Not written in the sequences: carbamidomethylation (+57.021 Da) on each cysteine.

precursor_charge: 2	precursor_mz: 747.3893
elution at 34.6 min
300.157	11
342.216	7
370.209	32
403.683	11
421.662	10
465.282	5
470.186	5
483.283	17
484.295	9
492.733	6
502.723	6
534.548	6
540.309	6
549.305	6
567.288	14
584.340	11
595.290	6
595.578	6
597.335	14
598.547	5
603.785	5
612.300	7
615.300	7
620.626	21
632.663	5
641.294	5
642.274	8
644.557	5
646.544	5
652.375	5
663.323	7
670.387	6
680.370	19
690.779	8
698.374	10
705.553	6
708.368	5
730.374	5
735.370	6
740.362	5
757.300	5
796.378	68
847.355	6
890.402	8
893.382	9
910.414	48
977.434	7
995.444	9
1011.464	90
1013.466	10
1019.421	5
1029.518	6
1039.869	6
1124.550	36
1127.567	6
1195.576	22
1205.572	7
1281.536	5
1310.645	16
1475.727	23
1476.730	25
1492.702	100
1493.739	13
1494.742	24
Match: ALNALTNPSTNSYK
How sure: fairly confident
Elemental formula: C64H104N18O23 | Theoretical neutral mass: 1492.7522 Da | Intensity explained: 47% | Bond coverage: 6 of 13 | Residues whose order the peaks leave open: A1-N3, P8-S9, T10-K14
Identified fragments:
370.209  b4
465.282  b5-H2O
483.283  b5
584.340  b6
612.300  y5
670.387  a7
680.370  b7-H2O
698.374  b7
796.378  y7
893.382  y8-NH3
910.414  y8
1011.464  y9
1124.550  y10
1195.576  y11
1493.739  p
1494.742  p M+1

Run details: Digestion of the proteins employed trypsin. Source instrument: timsTOF Pro.